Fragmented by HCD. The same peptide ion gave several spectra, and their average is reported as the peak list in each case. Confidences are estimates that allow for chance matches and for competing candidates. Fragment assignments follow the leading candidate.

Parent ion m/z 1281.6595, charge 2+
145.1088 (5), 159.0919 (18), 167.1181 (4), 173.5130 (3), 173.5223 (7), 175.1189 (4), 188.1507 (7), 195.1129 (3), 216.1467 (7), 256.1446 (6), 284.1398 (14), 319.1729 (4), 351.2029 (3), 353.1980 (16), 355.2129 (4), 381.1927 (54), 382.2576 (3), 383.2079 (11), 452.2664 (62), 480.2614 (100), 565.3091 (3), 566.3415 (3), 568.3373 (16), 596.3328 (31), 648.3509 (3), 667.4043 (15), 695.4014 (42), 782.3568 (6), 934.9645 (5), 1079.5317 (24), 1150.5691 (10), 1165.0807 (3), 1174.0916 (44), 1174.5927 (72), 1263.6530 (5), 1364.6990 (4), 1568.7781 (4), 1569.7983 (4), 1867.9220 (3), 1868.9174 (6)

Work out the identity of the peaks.
145.1088 whole tag; 159.0919 imm(W); 175.1189 y1; 188.1507 a1; 216.1467 b1; 319.1729 y3; 381.1927 int(PPW); 382.2576 a3; 383.2079 int(PWV); 480.2614 int(PPWV); 565.3091 y5; 568.3373 a4; 596.3328 b4; 648.3509 int(PPWVPA); 667.4043 a5; 695.4014 b5; 782.3568 y7; 1079.5317 y10; 1150.5691 y11; 1165.0807 y22-18^2; 1174.0916 y22^2; 1174.5927 y22^2 isotope; 1263.6530 y12; 1364.6990 y13; 1568.7781 y15; 1569.7983 y15 isotope; 1867.9220 y18; 1868.9174 y18 isotope

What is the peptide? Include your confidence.
[iTRAQ4plex]-APPWVPAMGFTLAPSLGC[Carbamidomethyl]FVGSR (prob. 0.99)

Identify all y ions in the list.
y1, y3, y5, y7, y10, y11, y12, y13, y15, y18 and y22.

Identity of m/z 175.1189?
m/z: 175.1189 | Ion: y1 | Description: the last residue (R), charge 1+

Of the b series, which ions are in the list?
b1, b4 and b5.